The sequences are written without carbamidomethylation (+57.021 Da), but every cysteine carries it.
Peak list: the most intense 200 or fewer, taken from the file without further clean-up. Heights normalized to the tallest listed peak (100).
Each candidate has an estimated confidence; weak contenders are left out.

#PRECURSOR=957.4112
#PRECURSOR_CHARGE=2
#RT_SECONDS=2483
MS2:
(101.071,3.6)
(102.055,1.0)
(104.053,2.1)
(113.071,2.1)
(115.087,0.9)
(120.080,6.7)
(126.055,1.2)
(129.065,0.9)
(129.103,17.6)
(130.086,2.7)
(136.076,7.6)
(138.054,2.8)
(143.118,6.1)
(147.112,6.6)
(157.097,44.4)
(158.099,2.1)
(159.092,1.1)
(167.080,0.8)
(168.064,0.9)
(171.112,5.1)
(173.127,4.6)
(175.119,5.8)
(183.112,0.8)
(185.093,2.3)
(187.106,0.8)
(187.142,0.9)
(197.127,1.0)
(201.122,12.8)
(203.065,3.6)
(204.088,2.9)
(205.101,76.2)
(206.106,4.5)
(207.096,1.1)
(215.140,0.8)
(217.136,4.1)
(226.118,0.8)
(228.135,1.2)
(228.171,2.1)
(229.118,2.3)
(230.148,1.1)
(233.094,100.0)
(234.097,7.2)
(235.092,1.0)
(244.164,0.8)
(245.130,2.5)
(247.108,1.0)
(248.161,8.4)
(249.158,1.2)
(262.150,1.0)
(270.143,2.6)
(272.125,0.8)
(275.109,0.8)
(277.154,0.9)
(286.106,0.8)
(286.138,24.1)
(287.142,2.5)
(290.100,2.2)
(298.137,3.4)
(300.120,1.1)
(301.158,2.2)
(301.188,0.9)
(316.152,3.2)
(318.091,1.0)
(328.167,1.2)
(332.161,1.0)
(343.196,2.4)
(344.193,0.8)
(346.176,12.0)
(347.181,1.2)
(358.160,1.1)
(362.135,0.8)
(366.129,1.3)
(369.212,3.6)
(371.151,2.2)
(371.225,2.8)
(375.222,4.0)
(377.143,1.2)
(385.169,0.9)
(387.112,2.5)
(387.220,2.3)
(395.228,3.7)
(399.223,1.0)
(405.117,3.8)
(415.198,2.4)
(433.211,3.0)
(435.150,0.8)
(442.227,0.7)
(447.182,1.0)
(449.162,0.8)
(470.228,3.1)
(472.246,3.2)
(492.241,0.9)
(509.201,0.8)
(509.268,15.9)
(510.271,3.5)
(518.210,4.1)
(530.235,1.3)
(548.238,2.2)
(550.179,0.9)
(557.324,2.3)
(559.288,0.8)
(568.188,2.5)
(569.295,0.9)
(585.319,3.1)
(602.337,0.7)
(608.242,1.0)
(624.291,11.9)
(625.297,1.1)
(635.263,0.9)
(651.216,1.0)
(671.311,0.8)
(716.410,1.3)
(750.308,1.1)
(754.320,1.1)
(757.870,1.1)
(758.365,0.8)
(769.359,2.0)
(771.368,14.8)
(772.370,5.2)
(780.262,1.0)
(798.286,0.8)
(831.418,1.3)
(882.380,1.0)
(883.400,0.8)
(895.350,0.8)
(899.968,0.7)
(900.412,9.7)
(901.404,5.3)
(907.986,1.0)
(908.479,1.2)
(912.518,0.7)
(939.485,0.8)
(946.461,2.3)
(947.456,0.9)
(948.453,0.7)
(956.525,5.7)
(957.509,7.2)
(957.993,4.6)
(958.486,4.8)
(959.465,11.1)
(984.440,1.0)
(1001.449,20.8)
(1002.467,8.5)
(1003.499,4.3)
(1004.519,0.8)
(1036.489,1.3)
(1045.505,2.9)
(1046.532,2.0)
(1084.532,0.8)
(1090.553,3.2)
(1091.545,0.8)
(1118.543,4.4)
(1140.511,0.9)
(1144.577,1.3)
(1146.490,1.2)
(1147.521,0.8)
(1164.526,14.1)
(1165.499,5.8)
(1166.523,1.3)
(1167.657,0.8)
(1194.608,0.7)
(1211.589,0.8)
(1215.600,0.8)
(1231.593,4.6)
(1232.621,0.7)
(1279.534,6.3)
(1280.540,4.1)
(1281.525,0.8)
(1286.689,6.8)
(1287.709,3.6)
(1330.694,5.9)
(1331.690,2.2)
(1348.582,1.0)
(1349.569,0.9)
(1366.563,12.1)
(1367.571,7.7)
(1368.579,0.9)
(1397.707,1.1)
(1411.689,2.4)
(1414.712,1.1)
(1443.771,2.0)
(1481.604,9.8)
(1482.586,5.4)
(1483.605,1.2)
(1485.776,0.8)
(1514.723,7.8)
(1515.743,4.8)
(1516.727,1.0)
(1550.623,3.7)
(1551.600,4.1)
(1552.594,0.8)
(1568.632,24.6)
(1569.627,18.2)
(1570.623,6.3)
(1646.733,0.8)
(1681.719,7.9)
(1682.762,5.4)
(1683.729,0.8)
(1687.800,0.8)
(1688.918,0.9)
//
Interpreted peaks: 147.112 = y1 +K, 248.161 = y2 +T, 395.228 = y3 +F, 509.268 = y4 +N, 624.291 = y5 +D, 771.368 = y6 +F, 900.412 = y7 +E, 1001.449 = y8 +T, 1164.526 = y9 +Y, 1279.534 = y10 +D, 1366.563 = y11 +S, 1481.604 = y12 +D, 1568.632 = y13 +S, 1681.719 = y14 +I, 233.094 = b2 +TM, 346.176 = b3 +I, 433.211 = b4 +S, 548.238 = b5 +D, 635.263 = b6 +S, 750.308 = b7 +D, 129.103 = y1-H2O, 130.086 = y1-NH3, 230.148 = y2-H2O, 492.241 = y4-NH3, 882.380 = y7-H2O, 984.440 = y8-NH3, 1146.490 = y9-H2O, 1348.582 = y11-H2O, 1349.569 = y11-NH3, 1550.623 = y13-H2O, 1551.600 = y13-NH3, 328.167 = b3-H2O, 415.198 = b4-H2O, 530.235 = b5-H2O, 895.350 = b8-H2O, 205.101 = a2, 173.127 = internal IS-CO, 183.112 = internal IS-H2O, 201.122 = internal IS, 203.065 = internal SD, 217.136 = internal MI-CO, 245.130 = internal MI, 290.100 = internal SDS, 298.137 = internal ISD-H2O, 316.152 = internal ISD, 318.091 = internal DSD, 332.161 = internal MIS, 366.129 = internal SDY, 377.143 = internal FDN, 102.055 = imm E, 104.053 = imm M, 120.080 = imm F, 136.076 = imm Y, 206.106 = a2 isotope, 234.097 = b2 isotope, 347.181 = b3 isotope, 510.271 = y4 isotope, 625.297 = y5 isotope, 772.370 = y6 isotope, 1280.540 = y10 isotope, 1367.571 = y11 isotope, 1368.579 = y11 2nd isotope, 1552.594 = y13-NH3 isotope, 1569.627 = y13 isotope, 1570.623 = y13 2nd isotope
Suggested sequence: TMISDSDYTEFDNFTK
Conf.: near certain
Modified residues: none
Chemical formula: C83H120N18O32S
Monoisotopic mass: 1912.8037 Da
Error: +2.2 ppm
Matched intensity: 60%
Bonds covered: 14 of 15
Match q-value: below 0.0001
Neutral mass: 1912.808 Da

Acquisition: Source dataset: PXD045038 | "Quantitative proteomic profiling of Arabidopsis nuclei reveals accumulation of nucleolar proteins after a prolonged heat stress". Biological source: Arabidopsis thaliana. The study asks how heat stress changes the nuclear proteome of Arabidopsis seedlings. Nuclei were isolated from 15-day-old Col-0 seedlings at 22 °C, after 37 °C for 4 h or 24 h, and after 24 h recovery at 22 °C, with three biological replicates each, and analysed by label-free quantification. Sample conditions: strain: Col-0; material: seedling nuclei; time: 15-day-old seedlings; medium: MS medium with 1% sucrose; extract: nuclear protein extract. The protein sample was treated with trypsin for digestion. Instrument of acquisition: Q Exactive Plus.